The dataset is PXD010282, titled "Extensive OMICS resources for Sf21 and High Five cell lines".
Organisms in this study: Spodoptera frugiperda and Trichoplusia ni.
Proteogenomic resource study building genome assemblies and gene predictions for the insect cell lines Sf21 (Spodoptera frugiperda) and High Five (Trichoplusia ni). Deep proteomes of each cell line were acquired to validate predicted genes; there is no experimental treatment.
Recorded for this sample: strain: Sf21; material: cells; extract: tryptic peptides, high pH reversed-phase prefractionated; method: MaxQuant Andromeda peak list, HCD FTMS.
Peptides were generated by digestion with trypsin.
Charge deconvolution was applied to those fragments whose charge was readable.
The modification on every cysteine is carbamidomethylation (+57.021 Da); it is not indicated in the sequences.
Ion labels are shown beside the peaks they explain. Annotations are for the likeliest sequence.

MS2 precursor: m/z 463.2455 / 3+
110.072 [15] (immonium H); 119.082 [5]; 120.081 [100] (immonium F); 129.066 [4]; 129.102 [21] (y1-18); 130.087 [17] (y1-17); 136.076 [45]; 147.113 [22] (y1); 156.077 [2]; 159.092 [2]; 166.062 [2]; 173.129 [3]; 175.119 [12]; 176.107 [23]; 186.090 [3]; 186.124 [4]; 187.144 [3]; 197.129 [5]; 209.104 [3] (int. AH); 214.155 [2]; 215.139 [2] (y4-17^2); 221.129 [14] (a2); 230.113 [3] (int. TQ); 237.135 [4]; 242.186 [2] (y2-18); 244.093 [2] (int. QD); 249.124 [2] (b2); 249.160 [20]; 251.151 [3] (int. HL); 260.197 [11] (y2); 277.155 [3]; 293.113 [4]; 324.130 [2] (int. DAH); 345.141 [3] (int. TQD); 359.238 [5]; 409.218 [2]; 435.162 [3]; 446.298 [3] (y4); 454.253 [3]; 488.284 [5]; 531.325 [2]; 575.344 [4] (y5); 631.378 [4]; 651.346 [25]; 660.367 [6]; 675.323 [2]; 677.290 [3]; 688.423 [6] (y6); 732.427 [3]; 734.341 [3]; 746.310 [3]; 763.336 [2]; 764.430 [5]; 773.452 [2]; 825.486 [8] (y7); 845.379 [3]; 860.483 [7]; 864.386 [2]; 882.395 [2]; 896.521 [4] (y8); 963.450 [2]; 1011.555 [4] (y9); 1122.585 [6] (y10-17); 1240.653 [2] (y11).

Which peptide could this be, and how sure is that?
- FTQDAHLESVLK	99%

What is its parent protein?
WD repeat-containing protein 81 (LOC118264711, A0A9R0E7D0, Spodoptera frugiperda), residues 747 to 758; number of other genes with the same peptide: 1.